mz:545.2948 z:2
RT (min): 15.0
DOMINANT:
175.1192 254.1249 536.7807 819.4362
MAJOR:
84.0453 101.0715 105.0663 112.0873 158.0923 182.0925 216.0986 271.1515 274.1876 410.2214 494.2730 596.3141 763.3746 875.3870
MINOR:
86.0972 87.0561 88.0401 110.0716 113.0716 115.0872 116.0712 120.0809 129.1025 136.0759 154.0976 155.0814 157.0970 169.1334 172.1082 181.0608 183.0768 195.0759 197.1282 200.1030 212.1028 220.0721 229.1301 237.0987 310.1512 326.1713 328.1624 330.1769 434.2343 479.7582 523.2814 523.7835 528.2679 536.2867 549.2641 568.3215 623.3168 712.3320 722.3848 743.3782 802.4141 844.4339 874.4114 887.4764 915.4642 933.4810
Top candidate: NRPVEFTAR
Posterior probability: 99%
Chemical formula: C47H76N16O14; Intensity explained: 60%; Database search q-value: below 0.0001
Ion assignments:
mz,ion
84.0453,E-H2O immonium
87.0561,a1
112.0873,R-NH3 immonium
120.0809,F immonium
158.0923,y1-NH3
169.1334,internal PV-CO
175.1192,y1
197.1282,internal PV
229.1301,y2-NH3
254.1249,b2-NH3
271.1515,b2
326.1713,internal PVE
330.1769,y3-NH3
410.2214,y7++
479.7582,y8-NH3++
494.2730,y4
536.2867,precursor-H2O++
536.7807,precursor-NH3++
568.3215,a5
596.3141,b5
623.3168,y5
722.3848,y6
743.3782,b6
802.4141,y7-NH3
819.4362,y7
844.4339,b7
887.4764,a8
915.4642,b8

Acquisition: For digestion, trypsin was used. Which fragmentation method? HCD.